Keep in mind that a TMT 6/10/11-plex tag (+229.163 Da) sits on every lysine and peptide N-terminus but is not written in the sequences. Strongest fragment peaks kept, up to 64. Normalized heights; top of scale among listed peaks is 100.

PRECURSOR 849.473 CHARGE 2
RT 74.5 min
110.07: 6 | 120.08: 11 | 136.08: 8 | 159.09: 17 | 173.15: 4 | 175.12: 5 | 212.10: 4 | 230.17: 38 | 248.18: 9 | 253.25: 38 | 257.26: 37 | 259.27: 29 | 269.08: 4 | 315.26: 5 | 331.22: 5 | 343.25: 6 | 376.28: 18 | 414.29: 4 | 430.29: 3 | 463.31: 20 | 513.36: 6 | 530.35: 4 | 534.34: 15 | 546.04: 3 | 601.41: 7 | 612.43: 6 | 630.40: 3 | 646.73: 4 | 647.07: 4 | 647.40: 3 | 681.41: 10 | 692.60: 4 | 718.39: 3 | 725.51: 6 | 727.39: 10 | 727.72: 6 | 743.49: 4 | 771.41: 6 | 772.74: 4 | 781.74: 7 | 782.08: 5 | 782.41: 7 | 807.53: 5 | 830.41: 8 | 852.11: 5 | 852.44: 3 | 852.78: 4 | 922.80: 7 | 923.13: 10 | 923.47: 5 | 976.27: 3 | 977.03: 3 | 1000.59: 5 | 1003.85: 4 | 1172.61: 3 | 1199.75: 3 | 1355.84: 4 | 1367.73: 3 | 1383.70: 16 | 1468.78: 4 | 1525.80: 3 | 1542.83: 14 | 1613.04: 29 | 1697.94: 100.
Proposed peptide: TVSLLQEYFNVR
Probability: 0.90
Mods: only the fixed ones
Explained intensity: 29%
Bonds covered: 6 of 11
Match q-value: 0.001
From protein: Eukaryotic translation initiation factor isoform 4G-1 (KIW84_040287, A0A9D4X4U4)
Species: Pisum sativum
Observed mass: 1696.931 Da
What each peak is:
120.08  F immonium
136.08  Y immonium
175.12  y1
230.17  whole tag
331.22  b1
430.29  b2
630.40  b4
743.49  b5
1000.59  b7
1367.73  y11
1697.94  parent

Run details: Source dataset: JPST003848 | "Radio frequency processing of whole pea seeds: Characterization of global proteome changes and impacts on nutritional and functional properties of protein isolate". This sample is of Lathyrus oleraceus subsp. oleraceus origin. Sample details: material: seed protein isolate. The sample was digested using trypsin. Instrument: Q Exactive.